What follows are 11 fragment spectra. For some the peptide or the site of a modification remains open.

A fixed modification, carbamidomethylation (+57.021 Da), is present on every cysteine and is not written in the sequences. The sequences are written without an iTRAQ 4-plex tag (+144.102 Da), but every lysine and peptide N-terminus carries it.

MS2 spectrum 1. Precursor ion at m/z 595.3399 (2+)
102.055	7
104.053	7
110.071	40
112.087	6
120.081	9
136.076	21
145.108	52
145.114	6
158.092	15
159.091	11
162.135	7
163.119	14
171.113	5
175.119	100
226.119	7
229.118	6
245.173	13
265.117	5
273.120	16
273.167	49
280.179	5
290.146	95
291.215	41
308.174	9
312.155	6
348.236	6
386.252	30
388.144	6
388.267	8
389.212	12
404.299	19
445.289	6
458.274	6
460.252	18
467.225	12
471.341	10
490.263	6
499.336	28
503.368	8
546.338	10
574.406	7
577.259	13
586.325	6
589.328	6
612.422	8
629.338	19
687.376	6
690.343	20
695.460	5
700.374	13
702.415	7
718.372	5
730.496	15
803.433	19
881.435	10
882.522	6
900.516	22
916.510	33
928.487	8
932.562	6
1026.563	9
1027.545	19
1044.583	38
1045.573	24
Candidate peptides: no reliable match

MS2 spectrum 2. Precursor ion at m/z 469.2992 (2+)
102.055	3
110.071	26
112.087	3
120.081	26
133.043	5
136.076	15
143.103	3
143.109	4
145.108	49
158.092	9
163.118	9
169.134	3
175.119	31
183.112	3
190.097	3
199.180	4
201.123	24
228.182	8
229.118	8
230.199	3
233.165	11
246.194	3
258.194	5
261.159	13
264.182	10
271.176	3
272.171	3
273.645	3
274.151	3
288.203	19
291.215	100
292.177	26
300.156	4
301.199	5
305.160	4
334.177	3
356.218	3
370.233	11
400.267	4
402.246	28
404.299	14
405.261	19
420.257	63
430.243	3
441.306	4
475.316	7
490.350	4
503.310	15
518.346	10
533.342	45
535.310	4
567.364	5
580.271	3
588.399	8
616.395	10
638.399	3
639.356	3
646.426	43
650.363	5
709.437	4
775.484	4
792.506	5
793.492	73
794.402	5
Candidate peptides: unassigned

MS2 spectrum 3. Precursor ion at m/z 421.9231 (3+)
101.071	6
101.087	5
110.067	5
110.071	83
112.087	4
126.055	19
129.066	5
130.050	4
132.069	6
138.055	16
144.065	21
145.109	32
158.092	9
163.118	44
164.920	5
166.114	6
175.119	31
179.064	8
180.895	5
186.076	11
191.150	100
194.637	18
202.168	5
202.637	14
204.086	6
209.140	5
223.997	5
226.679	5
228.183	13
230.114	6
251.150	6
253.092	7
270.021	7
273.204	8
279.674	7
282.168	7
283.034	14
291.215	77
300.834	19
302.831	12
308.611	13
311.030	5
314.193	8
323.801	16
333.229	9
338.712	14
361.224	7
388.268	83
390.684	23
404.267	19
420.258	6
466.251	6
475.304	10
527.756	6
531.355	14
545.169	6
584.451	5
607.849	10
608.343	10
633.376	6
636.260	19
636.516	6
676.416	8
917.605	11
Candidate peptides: {"GVYVIEAPK": "25%"}
Ions assigned:
- 145.109: cleaved tag
- 194.637: y2 2+
- 273.204: a2
- 291.215: y1
- 388.268: y2
- 676.416: b5

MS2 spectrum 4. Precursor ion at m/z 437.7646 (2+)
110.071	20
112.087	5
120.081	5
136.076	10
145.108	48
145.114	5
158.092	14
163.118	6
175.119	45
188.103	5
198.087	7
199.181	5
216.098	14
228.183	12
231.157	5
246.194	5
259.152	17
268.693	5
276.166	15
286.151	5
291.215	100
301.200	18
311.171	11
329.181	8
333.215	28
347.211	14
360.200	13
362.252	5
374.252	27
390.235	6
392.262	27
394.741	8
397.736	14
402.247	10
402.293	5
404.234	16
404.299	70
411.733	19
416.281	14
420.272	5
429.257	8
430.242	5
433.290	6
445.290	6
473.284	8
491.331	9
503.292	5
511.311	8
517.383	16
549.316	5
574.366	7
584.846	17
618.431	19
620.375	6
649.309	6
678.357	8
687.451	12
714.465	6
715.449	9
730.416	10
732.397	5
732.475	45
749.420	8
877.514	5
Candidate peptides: unassigned

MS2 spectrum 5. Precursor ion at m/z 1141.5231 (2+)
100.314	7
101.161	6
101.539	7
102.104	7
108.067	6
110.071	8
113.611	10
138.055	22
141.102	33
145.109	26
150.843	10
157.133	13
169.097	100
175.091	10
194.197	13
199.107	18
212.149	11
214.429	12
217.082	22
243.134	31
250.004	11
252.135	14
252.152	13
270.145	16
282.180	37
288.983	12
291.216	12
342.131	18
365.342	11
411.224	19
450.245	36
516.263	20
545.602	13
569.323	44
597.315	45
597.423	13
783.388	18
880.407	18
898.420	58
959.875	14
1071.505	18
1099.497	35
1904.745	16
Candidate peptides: {"FTGFWDSNPEDQPTPAIES": "90%"}
Formula: C100[13C]3H144N23[15N]O35 | Precursor error: +0.9 ppm
Ions assigned:
- 145.109: cleaved tag
- 217.082: y2-H2O
- 252.135: int TPA-H2O
- 270.145: int TPA
- 282.180: int PAI
- 342.131: int PED
- 411.224: int PAIE
- 450.245: b3
- 516.263: y5
- 569.323: a4
- 597.315: b4
- 783.388: b5
- 880.407: b6-H2O
- 898.420: b6
- 1071.505: a8
- 1099.497: b8

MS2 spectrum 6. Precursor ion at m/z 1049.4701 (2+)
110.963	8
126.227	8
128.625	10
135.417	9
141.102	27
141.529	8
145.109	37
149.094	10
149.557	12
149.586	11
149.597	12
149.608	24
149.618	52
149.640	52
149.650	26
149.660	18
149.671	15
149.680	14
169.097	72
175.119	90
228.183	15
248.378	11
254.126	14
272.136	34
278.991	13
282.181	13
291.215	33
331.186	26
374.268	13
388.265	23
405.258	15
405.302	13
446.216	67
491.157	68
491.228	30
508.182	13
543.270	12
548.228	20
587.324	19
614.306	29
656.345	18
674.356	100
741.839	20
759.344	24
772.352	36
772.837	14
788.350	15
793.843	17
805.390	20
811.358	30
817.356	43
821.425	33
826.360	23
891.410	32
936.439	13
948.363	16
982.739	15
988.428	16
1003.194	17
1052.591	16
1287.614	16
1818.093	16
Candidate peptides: unidentified

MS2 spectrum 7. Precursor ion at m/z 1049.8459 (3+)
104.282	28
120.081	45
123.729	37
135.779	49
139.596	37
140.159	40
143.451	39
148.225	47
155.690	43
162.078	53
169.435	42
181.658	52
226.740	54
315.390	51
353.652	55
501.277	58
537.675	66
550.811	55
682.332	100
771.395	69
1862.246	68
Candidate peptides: unassigned

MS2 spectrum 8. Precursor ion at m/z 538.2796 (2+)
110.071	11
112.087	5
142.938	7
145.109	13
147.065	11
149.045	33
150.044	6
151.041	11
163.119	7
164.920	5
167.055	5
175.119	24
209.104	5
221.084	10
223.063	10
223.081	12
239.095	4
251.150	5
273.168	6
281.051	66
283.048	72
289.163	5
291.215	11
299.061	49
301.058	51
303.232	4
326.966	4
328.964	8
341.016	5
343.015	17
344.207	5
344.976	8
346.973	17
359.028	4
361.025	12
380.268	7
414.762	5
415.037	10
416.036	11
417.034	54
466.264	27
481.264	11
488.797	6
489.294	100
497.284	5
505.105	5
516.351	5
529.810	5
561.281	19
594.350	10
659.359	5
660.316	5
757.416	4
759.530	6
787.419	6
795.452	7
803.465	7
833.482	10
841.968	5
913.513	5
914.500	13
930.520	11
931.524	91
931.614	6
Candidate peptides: unknown

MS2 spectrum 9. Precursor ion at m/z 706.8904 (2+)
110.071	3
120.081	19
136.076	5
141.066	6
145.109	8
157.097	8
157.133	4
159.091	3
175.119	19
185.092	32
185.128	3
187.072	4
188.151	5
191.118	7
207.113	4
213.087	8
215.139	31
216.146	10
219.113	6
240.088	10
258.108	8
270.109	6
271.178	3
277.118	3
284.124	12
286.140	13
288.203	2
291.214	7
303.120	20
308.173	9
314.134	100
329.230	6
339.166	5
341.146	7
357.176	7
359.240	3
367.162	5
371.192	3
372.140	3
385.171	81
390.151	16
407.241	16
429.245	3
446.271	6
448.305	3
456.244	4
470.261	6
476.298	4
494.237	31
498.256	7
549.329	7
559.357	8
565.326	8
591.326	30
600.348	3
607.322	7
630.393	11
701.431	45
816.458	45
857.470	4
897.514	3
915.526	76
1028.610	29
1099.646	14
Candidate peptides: unknown

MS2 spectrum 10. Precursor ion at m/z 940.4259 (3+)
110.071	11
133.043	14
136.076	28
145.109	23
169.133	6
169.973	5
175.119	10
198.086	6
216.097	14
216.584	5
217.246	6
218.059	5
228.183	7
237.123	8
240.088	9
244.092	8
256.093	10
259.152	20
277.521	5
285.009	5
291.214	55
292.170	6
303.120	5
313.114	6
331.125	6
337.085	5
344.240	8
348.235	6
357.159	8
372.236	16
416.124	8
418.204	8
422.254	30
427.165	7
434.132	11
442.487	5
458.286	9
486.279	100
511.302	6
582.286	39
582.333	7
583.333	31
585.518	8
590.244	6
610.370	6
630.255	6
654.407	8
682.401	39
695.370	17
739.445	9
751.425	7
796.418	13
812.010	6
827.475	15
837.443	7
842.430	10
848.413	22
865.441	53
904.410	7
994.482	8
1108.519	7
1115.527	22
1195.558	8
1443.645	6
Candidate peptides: not identified

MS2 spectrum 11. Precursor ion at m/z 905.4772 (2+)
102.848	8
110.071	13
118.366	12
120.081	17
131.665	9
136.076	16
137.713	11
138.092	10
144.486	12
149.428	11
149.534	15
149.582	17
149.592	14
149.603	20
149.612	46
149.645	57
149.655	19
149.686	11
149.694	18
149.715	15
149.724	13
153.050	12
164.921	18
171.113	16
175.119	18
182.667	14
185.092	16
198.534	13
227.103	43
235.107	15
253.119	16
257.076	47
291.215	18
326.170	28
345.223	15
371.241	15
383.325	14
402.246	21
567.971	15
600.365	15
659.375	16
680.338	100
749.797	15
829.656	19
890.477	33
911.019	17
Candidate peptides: none found

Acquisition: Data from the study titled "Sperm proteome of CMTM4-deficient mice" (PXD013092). The sample derives from Mus musculus. Cmtm4 knockout mice made by CRISPR-Cas9 show male infertility. Sperm proteins from pooled knockout and wild-type mice were compared by iTRAQ-labelled quantitative proteomics. Experimental condition: material: sperm; itraq mix: Cmtm4 knockout and wild type. The proteins underwent trypsin digestion. Spectra were acquired on Q Exactive.